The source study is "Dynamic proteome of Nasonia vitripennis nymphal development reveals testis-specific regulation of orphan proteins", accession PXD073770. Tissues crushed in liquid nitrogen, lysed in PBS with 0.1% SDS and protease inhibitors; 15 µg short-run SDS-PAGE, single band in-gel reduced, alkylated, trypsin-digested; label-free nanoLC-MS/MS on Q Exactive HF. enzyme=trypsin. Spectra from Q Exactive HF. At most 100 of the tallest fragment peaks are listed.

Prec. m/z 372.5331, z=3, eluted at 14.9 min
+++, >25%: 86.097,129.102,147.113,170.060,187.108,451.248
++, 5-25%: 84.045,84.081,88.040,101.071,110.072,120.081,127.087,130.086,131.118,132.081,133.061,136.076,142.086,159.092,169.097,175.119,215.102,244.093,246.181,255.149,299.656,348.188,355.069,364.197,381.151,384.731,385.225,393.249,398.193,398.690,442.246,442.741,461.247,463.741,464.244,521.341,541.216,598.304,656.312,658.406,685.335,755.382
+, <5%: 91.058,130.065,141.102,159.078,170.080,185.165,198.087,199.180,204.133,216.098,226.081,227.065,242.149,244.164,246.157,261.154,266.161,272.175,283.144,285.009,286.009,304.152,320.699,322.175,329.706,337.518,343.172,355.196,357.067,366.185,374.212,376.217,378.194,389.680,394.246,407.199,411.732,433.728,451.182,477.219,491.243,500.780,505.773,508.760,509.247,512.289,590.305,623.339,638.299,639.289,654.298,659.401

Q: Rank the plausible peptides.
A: DVDQHKFVK (secure, 99%)

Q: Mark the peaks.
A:
imm(Q-NH3)	84.045
imm(K-NH3)	84.081
a(1)+	88.040
imm(Q)	101.071
imm(H)	110.072
imm(F)	120.081
y(1)-H2O+	129.102
y(1)-NH3+	130.086
y(1)+	147.113
a(2)+	187.108
b(2)+	215.102
y(2)+	246.181
y(5)++	329.706
int DQH	381.151
y(6)-NH3++	385.225
y(3)+	393.249
y(7)-H2O++	442.246
y(7)++	451.248
y(8)++	500.780
int DQHK	509.247
y(4)+	521.341
y(5)+	658.406
Looks chimeric with: WLQSHSQAR, 3+, precursor 371.52. Ions: y(1)+ 175.119, y(2)+ 246.157, y(3)+ 374.212, y(4)+ 461.247, y(5)+ 598.304, y(6)+ 685.335